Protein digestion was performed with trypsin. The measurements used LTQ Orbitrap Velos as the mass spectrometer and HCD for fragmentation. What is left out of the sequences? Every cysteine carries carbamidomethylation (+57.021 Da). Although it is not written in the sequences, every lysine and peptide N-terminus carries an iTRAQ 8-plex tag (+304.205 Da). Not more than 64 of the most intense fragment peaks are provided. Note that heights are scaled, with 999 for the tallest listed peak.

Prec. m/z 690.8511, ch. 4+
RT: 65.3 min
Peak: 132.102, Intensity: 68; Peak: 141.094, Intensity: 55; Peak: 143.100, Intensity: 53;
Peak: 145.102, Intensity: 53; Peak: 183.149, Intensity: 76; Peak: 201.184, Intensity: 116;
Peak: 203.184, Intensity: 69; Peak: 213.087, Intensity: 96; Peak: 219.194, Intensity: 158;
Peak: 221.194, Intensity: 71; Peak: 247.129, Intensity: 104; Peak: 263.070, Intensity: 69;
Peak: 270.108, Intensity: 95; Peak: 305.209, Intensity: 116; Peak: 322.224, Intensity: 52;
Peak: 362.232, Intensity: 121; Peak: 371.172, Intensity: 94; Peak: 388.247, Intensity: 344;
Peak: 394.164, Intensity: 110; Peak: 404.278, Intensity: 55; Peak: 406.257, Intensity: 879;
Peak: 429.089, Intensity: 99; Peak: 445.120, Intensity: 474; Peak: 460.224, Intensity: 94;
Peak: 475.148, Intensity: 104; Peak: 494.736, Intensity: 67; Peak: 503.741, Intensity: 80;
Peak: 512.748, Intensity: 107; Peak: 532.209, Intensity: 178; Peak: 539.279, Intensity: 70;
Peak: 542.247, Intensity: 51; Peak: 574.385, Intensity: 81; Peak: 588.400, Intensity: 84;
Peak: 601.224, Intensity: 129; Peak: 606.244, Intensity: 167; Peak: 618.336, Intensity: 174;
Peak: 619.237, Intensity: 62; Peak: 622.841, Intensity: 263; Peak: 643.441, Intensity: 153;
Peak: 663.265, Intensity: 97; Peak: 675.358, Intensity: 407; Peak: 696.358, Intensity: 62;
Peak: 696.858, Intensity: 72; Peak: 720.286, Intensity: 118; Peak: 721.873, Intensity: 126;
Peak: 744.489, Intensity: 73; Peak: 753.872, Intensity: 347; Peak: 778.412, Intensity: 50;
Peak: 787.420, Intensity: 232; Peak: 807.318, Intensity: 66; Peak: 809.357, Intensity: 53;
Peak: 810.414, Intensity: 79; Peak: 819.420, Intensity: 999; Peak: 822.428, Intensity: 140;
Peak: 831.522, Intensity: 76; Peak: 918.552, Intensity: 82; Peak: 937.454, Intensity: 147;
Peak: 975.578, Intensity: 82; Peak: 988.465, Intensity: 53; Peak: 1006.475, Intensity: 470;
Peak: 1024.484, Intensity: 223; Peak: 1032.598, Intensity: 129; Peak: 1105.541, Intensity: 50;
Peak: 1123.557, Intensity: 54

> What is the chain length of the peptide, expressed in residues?
21 amino acid residues.

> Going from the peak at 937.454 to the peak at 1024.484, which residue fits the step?
That is a gap of 87.030, so it matches serine (S) (residue mass 87.032).

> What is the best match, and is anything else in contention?
TPDGFDSVPLKTSSGGPDM(ox)DL, confident, 99%

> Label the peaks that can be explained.
132.102: y1+, 247.129: y2+, 394.164: y3+, 606.244: y5+, 663.265: y6+, 720.286: y7+, 807.318: y8+, 819.420: y13++, 406.257: b1+, 618.336: b3+, 675.358: b4+, 822.428: b5+, 937.454: b6+, 1024.484: b7+, 1123.557: b8+, 542.247: y5-CH4SO+, 787.420: y13-CH4SO++, 810.414: y13-H2O++, 1006.475: b7-H2O+, 1105.541: b8-H2O+, 213.087: internal-PD, 263.070: internal-DM(ox), 270.108: internal-PDG, 475.148: internal-PDM(ox)D, 532.209: internal-PDGFD, 619.237: internal-PDGFDS, 643.441: internal-PLK, 744.489: internal-PLKT, 831.522: internal-PLKTS, 918.552: internal-PLKTSS, 305.209: cleaved tag

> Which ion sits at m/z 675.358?
The ion observed at m/z 675.358 is b4+. It represents the first 4 residues (TPDG), charge 1+.

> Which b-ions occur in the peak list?
b1, b3, b4, b5, b6, b7 and b8.

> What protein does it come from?
Endosome/lysosome-associated apoptosis and autophagy regulator 1 (Elapor1, B2RYC5, Rattus norvegicus), residues 731 to 751.

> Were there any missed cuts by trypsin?
The peptide has 1, after K11.